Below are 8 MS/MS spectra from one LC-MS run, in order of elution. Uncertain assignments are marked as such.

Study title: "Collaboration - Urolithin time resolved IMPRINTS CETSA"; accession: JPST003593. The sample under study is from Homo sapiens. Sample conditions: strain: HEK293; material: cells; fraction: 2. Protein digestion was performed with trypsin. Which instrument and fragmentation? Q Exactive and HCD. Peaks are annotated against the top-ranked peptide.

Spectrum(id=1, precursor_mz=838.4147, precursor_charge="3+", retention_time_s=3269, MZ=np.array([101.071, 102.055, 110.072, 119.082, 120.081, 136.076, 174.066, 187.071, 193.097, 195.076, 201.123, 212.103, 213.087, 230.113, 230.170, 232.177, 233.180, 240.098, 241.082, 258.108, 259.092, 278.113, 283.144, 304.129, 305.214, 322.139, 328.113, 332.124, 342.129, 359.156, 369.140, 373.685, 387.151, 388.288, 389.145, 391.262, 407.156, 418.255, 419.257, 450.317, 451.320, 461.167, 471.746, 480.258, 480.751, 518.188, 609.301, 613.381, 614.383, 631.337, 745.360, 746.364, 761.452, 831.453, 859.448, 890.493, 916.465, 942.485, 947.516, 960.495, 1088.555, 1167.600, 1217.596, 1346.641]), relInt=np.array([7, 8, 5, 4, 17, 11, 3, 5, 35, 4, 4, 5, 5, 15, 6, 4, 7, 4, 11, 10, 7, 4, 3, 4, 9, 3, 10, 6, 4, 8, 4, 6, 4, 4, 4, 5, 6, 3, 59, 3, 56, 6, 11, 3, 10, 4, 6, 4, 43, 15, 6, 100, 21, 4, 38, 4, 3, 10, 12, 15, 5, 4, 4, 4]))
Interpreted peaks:
m/z 451.320: y(1)
m/z 614.383: y(2)
m/z 761.452: y(3)
m/z 947.516: y(4)
m/z 1167.600: y(6)
m/z 419.257: b(1)
m/z 631.337: b(3)
m/z 746.364: b(4)
m/z 859.448: b(5)
m/z 960.495: b(6)
m/z 1088.555: b(7)
m/z 1217.596: b(8)
m/z 1346.641: b(9)
m/z 942.485: b(6)-H2O
m/z 391.262: a(1)
m/z 831.453: a(5)
m/z 212.103: TQ-H2O internal
m/z 213.087: PD internal
m/z 230.113: TQ internal
m/z 240.098: QE-H2O internal
m/z 241.082: EE-H2O internal
m/z 258.108: QE internal
m/z 259.092: EE internal
m/z 328.113: PDD internal
m/z 359.156: TQE internal
m/z 369.140: QEE-H2O internal
m/z 387.151: QEE internal
m/z 389.145: YGE(cam)-H2O internal
m/z 407.156: YGE(cam) internal
m/z 101.071: imm. Q
m/z 102.055: imm. E
m/z 120.081: imm. F
m/z 136.076: imm. Y
m/z 305.214: intact tag
Ranking:
1. (tmtpro)-NPDDITQEEYGE(cam)FYK(tmtpro) | speculative
2. (tmtpro)-NPDDITQEE(cam)YGEFYK(tmtpro) | speculative

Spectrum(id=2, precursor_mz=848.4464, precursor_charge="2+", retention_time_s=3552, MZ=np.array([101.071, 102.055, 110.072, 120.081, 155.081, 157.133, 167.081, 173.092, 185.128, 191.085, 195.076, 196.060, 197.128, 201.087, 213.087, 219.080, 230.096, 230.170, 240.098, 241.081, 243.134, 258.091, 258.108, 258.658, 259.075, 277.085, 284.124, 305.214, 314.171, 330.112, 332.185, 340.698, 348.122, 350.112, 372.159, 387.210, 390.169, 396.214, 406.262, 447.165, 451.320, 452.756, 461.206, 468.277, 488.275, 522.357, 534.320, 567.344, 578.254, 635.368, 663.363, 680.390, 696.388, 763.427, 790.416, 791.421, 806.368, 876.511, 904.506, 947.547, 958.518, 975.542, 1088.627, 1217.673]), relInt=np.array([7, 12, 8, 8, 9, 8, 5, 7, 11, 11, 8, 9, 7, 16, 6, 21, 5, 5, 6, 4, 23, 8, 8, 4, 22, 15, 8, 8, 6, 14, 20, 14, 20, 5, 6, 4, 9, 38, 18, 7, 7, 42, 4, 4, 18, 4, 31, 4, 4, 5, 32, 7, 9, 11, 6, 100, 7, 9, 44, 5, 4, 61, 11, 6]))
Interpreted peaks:
m/z 332.185: y(3)
m/z 406.262: b(1)
m/z 534.320: b(2)
m/z 663.363: b(3)
m/z 791.421: b(4)
m/z 904.506: b(5)
m/z 975.542: b(6)
m/z 1088.627: b(7)
m/z 1217.673: b(8)
m/z 243.134: y(2)-H2O
m/z 314.171: y(3)-H2O
m/z 461.206: y(4)-H2O
m/z 958.518: b(6)-NH3
m/z 635.368: a(3)
m/z 763.427: a(4)
m/z 876.511: a(5)
m/z 947.547: a(6)
m/z 157.133: LA-CO internal
m/z 173.092: AE-CO internal
m/z 185.128: LA internal
m/z 191.085: M(ox)A-CO internal
m/z 201.087: AE internal
m/z 219.080: M(ox)A internal
m/z 240.098: QE-H2O internal
m/z 258.108: QE internal
m/z 259.075: EM(ox)-H2O internal
m/z 277.085: EM(ox) internal
m/z 330.112: EM(ox)A-H2O internal
m/z 348.122: EM(ox)A internal
m/z 372.159: LEM(ox)-H2O internal
m/z 390.169: LEM(ox) internal
m/z 101.071: imm. Q
m/z 102.055: imm. E
m/z 305.214: intact tag
Ranking:
1. (tmtpro)-TQEQLALEM(ox)AEL | firm
Formula: C66[13C]7H123N15[15N]2O26S
Backbone bonds with an ion: 9 of 11

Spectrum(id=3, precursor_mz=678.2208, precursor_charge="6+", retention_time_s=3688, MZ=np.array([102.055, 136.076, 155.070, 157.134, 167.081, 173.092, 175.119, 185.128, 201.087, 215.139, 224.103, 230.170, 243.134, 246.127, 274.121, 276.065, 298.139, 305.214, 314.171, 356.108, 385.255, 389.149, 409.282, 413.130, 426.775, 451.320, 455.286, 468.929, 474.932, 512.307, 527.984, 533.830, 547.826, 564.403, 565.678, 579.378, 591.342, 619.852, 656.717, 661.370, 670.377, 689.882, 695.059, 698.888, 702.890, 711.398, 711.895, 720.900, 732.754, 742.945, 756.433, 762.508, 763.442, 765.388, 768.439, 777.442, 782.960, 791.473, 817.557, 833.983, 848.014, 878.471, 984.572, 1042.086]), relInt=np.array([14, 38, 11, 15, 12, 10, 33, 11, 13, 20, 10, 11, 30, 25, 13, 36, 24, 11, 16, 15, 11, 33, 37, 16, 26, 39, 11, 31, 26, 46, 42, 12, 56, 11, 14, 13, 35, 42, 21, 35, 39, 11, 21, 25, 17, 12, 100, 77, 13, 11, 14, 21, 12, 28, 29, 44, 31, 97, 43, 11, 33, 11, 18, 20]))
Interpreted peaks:
m/z 175.119: y(1)
m/z 385.255: y(3)
m/z 817.557: y(4)
m/z 409.282: y(4)++
m/z 742.945: y(10)++
m/z 791.473: y(11)++
m/z 527.984: y(11)+++
m/z 848.014: y(12)++
m/z 565.678: y(12)+++
m/z 984.572: y(14)++
m/z 656.717: y(14)+++
m/z 1042.086: y(15)++
m/z 695.059: y(15)+++
m/z 732.754: y(16)+++
m/z 756.433: y(17)+++
m/z 426.775: b(2)++
m/z 455.286: b(3)++
m/z 512.307: b(4)++
m/z 547.826: b(5)++
m/z 591.342: b(6)++
m/z 619.852: b(7)++
m/z 670.377: b(8)++
m/z 720.900: b(9)++
m/z 777.442: b(10)++
m/z 833.983: b(11)++
m/z 782.960: y(11)-NH3++
m/z 661.370: b(8)-H2O++
m/z 711.895: b(9)-H2O++
m/z 768.439: b(10)-H2O++
m/z 157.134: AL-CO internal
m/z 173.092: EA-CO internal
m/z 185.128: AL internal
m/z 201.087: EA internal
m/z 215.139: TL internal
m/z 243.134: LE internal
m/z 246.127: C(cam)I-CO internal
m/z 274.121: C(cam)I internal
m/z 276.065: DC(cam) internal
m/z 314.171: LEA internal
m/z 389.149: LDC(cam) internal
m/z 102.055: imm. E
m/z 305.214: intact tag
Ranking:
1. (tmtpro)-K(tmtpro)DGNASGTTLLEALDC(cam)ILPPTRPTDK(tmtpro)PLR isolated at M+2 | firm
Formula: C159[13C]21H304N42[15N]6O54S
Backbone bonds with an ion: 20 of 28

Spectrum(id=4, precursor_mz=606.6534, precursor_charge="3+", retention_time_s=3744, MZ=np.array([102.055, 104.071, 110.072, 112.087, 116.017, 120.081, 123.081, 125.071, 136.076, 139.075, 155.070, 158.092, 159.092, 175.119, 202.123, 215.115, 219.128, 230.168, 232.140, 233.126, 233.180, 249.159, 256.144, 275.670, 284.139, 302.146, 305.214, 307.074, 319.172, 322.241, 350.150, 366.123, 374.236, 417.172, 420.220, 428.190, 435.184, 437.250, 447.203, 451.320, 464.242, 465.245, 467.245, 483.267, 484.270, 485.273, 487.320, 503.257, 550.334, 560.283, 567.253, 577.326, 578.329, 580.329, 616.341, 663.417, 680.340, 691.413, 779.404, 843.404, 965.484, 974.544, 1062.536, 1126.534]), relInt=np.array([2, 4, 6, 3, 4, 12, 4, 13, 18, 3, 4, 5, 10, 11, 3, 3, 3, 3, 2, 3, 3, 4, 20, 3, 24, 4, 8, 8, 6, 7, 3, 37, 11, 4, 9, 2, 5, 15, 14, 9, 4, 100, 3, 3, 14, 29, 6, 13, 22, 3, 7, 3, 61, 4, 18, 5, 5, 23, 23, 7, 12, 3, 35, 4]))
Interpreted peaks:
m/z 175.119: y(1)
m/z 232.140: y(2)
m/z 319.172: y(3)
m/z 420.220: y(4)
m/z 567.253: y(5)
m/z 680.340: y(6)
m/z 843.404: y(7)
m/z 1126.534: y(9)
m/z 465.245: b(1)
m/z 578.329: b(2)
m/z 691.413: b(3)
m/z 974.544: b(5)
m/z 158.092: y(1)-NH3
m/z 215.115: y(2)-NH3
m/z 302.146: y(3)-NH3
m/z 503.257: y(5)-CH4SO
m/z 616.341: y(6)-CH4SO
m/z 779.404: y(7)-CH4SO
m/z 965.484: y(8)-CH4SO
m/z 1062.536: y(9)-CH4SO
m/z 437.250: a(1)
m/z 550.334: a(2)
m/z 663.417: a(3)
m/z 256.144: PW-CO internal
m/z 284.139: PW internal
m/z 350.150: WY internal
m/z 447.203: PWY internal
m/z 560.283: IPWY internal
m/z 112.087: imm. R-NH3
m/z 136.076: imm. Y
m/z 159.092: imm. W
m/z 305.214: intact tag
Ranking:
1. (tmtpro)-C(cam)IIPWYIM(ox)TSGR isolated at M+1 | firm
Formula: C76[13C]7H130N18[15N]2O21S2
Backbone bonds with an ion: 10 of 11

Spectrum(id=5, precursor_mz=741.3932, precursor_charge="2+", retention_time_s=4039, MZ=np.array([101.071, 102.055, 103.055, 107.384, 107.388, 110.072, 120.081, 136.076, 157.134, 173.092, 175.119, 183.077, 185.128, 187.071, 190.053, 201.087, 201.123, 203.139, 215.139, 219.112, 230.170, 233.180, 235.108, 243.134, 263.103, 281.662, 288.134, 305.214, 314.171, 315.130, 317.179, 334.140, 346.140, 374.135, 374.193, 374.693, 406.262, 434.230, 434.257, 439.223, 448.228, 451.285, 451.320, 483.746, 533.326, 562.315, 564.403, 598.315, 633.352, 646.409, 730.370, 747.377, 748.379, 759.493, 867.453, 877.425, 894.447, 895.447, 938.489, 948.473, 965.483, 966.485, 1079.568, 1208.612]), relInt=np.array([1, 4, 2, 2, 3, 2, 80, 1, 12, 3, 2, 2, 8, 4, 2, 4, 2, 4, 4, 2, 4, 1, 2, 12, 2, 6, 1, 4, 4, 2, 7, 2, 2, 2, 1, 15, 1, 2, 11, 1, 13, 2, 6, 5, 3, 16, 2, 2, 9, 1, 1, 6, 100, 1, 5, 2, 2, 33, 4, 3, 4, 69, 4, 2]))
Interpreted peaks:
m/z 203.139: y(2)
m/z 434.257: b(1)
m/z 562.315: b(2)
m/z 633.352: b(3)
m/z 748.379: b(4)
m/z 895.447: b(5)
m/z 966.485: b(6)
m/z 1079.568: b(7)
m/z 1208.612: b(8)
m/z 185.128: y(2)-H2O
m/z 730.370: b(4)-H2O
m/z 948.473: b(6)-H2O
m/z 406.262: a(1)
m/z 867.453: a(5)
m/z 938.489: a(6)
m/z 173.092: EA-CO internal
m/z 183.077: EA-H2O internal
m/z 187.071: AD internal
m/z 201.087: EA internal
m/z 215.139: IE-CO internal
m/z 219.112: FA internal
m/z 235.108: DF-CO internal
m/z 243.134: IE internal
m/z 263.103: DF internal
m/z 314.171: AIE internal
m/z 315.130: QAD internal
m/z 334.140: ADF internal
m/z 101.071: imm. Q
m/z 102.055: imm. E
m/z 120.081: imm. F
m/z 305.214: intact tag
Ranking:
1. (tmtpro)-EQADFAIEALA | fair
2. (tmtpro)-EQADFALEALA | speculative

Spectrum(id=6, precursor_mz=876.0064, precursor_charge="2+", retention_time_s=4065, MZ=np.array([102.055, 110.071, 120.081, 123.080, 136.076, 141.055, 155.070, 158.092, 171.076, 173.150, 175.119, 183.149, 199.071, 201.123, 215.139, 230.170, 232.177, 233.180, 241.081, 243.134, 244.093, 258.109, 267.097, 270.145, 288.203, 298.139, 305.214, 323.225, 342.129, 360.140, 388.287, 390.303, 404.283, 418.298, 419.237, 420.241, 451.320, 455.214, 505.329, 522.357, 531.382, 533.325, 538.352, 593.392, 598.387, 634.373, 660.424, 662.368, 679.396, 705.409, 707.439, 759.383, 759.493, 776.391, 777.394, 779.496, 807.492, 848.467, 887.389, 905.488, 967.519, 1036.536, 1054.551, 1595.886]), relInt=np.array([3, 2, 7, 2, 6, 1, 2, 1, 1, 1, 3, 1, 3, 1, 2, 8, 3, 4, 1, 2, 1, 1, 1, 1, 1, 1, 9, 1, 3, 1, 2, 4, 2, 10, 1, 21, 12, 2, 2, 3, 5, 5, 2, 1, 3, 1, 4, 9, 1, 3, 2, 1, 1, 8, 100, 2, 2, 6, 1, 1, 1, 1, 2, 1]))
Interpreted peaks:
m/z 451.320: y(1)
m/z 598.387: y(2)
m/z 418.298: b(1)
m/z 531.382: b(2)
m/z 660.424: b(3)
m/z 807.492: b(4)
m/z 967.519: b(5)
m/z 1054.551: b(6)
m/z 1036.536: b(6)-H2O
m/z 390.303: a(1)
m/z 779.496: a(4)
m/z 102.055: imm. E
m/z 120.081: imm. F
m/z 305.214: intact tag
Ranking:
1. (tmtpro)-LLEFC(cam)SVFK(tmtpro) | firm
Formula: C70[13C]14H133N13[15N]4O20S
Backbone bonds with an ion: 8 of 8

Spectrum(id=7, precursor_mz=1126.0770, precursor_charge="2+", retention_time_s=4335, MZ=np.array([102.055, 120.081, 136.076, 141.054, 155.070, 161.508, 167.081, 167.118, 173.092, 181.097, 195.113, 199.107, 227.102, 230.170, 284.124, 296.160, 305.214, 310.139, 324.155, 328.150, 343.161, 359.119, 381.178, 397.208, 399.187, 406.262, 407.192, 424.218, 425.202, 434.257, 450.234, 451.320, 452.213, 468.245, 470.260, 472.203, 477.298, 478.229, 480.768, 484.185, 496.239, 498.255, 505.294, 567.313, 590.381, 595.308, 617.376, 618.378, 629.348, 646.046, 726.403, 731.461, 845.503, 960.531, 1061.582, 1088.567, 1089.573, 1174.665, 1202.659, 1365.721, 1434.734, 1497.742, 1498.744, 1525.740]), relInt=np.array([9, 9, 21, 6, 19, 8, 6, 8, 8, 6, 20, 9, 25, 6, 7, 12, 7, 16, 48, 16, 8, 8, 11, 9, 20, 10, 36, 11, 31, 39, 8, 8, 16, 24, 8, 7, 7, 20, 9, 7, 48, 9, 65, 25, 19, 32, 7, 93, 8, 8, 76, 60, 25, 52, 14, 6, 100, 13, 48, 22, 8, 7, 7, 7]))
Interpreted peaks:
m/z 629.348: y(6)
m/z 726.403: y(7)
m/z 434.257: b(1)
m/z 505.294: b(2)
m/z 618.378: b(3)
m/z 731.461: b(4)
m/z 845.503: b(5)
m/z 960.531: b(6)
m/z 1089.573: b(7)
m/z 1202.659: b(8)
m/z 1365.721: b(9)
m/z 1525.740: b(10)
m/z 406.262: a(1)
m/z 477.298: a(2)
m/z 590.381: a(3)
m/z 1061.582: a(7)
m/z 1174.665: a(8)
m/z 167.118: PP-CO internal
m/z 173.092: TA internal
m/z 195.113: PP internal
m/z 199.107: PE-CO internal
m/z 227.102: PE internal
m/z 310.139: PET-H2O internal
m/z 324.155: PPE internal
m/z 328.150: PET internal
m/z 343.161: LND internal
m/z 359.119: NDE internal
m/z 399.187: PETA internal
m/z 425.202: PPET internal
m/z 472.203: LNDE internal
m/z 484.185: C(cam)PPE internal
m/z 496.239: PPETA internal
m/z 498.255: PETAV internal
m/z 595.308: PPETAV internal
m/z 102.055: imm. E
m/z 136.076: imm. Y
m/z 305.214: intact tag
Ranking:
1. (tmtpro)-EAILNDEIYC(cam)PPETAVL | firm
Formula: C94[13C]7H160N20[15N]2O33S
Backbone bonds with an ion: 11 of 16

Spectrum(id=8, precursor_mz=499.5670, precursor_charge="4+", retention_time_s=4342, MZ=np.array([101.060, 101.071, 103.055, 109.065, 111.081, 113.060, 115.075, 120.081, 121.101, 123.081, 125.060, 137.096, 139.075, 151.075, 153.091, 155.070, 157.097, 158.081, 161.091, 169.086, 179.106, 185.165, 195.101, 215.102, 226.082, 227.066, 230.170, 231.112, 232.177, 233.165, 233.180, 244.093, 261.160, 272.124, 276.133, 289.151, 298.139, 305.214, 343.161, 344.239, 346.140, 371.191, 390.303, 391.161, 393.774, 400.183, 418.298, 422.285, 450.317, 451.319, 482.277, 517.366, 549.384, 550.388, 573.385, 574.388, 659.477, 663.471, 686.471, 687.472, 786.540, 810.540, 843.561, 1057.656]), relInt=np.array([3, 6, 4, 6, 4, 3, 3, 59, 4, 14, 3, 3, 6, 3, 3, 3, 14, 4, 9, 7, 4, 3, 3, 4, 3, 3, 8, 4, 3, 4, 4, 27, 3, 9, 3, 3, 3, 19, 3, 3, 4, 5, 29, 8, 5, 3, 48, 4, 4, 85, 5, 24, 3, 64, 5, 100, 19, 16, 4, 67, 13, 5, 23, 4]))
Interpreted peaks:
m/z 451.319: y(1)
m/z 550.388: y(2)
m/z 663.471: y(3)
m/z 810.540: y(4)
m/z 418.298: b(1)
m/z 517.366: b(2)
m/z 574.388: b(3)
m/z 687.472: b(4)
m/z 786.540: b(5)
m/z 843.561: b(6)
m/z 1057.656: b(8)
m/z 390.303: a(1)
m/z 659.477: a(4)
m/z 157.097: VG internal
m/z 215.102: VD internal
m/z 233.165: FL-CO internal
m/z 244.093: DQ internal
m/z 261.160: FL internal
m/z 272.124: GVD internal
m/z 276.133: QF internal
m/z 343.161: VDQ internal
m/z 371.191: VGVD internal
m/z 391.161: DQF internal
m/z 400.183: GVDQ internal
m/z 101.071: imm. Q
m/z 120.081: imm. F
m/z 305.214: intact tag
Ranking:
1. (tmtpro)-IVGLVGVDQFLVK(tmtpro) | firm
Formula: C82[13C]14H161N17[15N]4O23
Backbone bonds with an ion: 11 of 12